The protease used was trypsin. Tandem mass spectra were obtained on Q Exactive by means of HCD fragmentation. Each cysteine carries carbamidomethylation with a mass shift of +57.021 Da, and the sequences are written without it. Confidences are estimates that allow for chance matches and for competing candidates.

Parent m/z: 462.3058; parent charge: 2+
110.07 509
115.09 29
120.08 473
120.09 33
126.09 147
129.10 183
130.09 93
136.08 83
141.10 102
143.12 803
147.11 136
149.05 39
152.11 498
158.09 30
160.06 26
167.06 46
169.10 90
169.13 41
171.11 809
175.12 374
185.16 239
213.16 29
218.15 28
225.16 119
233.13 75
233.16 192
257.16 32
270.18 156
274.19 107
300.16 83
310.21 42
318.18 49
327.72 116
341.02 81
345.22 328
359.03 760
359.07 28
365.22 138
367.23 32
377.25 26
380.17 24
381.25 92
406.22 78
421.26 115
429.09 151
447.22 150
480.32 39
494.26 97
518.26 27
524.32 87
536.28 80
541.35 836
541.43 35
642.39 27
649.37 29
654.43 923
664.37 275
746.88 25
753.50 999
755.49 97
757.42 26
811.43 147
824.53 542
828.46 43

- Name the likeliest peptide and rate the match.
  #1 VAVIK(cr)AVR - 99%

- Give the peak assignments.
  753.50 [y6], 654.43 [y5], 541.35 [y4], 171.11 [b2], 143.12 [a2], 824.53 [y7], 175.12 [y1], 345.22 [y3], 185.16 [internal-VI-CO], 270.18 [b3], 327.72 [y5(2+)], 274.19 [y2], 381.25 [internal-IK(cr)A], 524.32 [y4-NH3], 310.21 [internal-IK(cr)], 480.32 [internal-AVIK(cr)], 257.16 [y2-NH3], 158.09 [y1-NH3], 213.16 [internal-VI], 377.25 [y6(2+)]

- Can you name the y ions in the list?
  y1, y2, y3, y4, y5, y6 and y7.

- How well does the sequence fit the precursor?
  Expected m/z 462.3055; deviation +0.7 ppm.

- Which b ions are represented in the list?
  b2 and b3.